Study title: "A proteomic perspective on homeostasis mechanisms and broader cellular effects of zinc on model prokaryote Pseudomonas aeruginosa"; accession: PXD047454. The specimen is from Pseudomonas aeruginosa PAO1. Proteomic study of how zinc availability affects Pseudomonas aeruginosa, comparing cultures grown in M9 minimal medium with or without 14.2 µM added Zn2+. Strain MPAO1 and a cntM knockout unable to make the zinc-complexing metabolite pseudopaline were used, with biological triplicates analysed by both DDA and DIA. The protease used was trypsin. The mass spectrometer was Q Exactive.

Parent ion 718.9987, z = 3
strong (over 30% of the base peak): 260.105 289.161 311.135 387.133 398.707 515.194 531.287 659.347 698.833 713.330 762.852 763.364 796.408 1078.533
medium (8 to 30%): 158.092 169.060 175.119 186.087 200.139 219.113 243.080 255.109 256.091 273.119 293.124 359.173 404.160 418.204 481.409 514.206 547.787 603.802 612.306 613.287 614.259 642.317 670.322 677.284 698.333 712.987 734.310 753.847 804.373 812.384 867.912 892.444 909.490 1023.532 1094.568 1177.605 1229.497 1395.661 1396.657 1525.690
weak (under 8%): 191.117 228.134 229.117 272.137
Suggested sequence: QGSMQVEGDEANLHQLENR, 99%
Elemental formula: C86H139N29O34S | Calculated monoisotopic mass: 2153.9760 Da | Cleavages seen: 16 of 18 | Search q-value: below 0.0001 | From protein: LPS-assembly protein LptD (lptD, Q9I5U2) | Residues: 183-201 | Species: Pseudomonas aeruginosa | Neutral mass: 2153.974 Da | Order not shown by the fragments: Q1-G2, G8-D9
Annotation: 158.092: a_2+, 169.060: b_2-NH3+, 175.119: y_1+, 186.087: b_2+, 200.139: internal-QV-CO, 228.134: internal-QV, 229.117: internal-VE, 255.109: b_3-H2O+, 256.091: b_3-NH3+, 260.105: internal-MQ, 272.137: y_2-NH3+, 273.119: b_3+, 289.161: y_2+, 359.173: internal-MQV, 387.133: b_4-NH3+, 398.707: y_6++, 404.160: b_4+, 418.204: y_3+, 514.206: b_5-H2O+, 515.194: b_5-NH3+, 531.287: y_4+, 547.787: y_9++, 603.802: y_10-NH3++, 612.306: y_10++, 614.259: b_6-NH3+, 642.317: y_5-NH3+, 659.347: y_5+, 698.333: y_12++, 698.833: y_12++ isotope, 713.330: precursor-NH3+++, 753.847: y_13-H2O++, 762.852: y_13++, 796.408: y_6+, 812.384: y_14++, 867.912: y_15-NH3++, 909.490: y_7+, 1023.532: y_8+, 1094.568: y_9+, 1395.661: y_12+